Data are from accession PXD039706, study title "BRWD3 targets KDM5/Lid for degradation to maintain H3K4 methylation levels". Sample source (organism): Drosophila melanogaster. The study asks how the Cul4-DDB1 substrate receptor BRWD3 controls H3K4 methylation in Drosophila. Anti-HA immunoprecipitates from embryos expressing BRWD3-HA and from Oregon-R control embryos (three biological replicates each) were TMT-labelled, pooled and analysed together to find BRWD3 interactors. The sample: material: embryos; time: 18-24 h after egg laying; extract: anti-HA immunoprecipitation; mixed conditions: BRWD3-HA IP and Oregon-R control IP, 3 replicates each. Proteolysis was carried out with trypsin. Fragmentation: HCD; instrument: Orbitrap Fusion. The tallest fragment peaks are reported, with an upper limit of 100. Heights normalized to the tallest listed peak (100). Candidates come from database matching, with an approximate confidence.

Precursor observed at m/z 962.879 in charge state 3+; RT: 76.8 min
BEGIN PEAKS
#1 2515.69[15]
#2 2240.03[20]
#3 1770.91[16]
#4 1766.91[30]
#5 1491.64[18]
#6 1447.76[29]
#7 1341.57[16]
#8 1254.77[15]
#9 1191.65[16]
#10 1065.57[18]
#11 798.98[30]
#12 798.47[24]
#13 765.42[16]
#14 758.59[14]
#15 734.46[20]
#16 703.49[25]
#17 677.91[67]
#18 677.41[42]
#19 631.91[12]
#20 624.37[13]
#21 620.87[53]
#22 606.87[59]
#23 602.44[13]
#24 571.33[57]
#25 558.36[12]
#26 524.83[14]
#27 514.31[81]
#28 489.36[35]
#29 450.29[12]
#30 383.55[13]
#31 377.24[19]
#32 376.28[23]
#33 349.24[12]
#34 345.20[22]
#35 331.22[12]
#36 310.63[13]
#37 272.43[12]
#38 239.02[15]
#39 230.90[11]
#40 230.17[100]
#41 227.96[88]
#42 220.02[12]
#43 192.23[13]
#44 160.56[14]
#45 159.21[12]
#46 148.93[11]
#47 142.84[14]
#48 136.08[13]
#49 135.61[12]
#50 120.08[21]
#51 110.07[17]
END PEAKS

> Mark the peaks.
intact tag: 230.17
b1: 345.20
y1: 376.28
y2: 489.36
b5^2: 514.31
b6^2: 571.33
y3: 602.44
b7^2: 620.87
b8^2: 677.41
b8^2 13C: 677.91
y4: 703.49
b10^2: 798.47
b10^2 13C: 798.98

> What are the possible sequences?
[+229.1629]-DLK[+229.1629]PDNVLLETNDEETLLK[+229.1629] [0.99]

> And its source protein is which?
Ovarian-specific serine/threonine-protein kinase Lok (lok, O61267), residues 303 to 321.

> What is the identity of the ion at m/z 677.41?
The signal at m/z 677.41 corresponds to b8^2, namely the first 8 residues (DLKPDNVL), charge 2+.

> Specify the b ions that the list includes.
b1, b5, b6, b7, b8 and b10.

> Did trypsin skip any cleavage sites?
None were missed.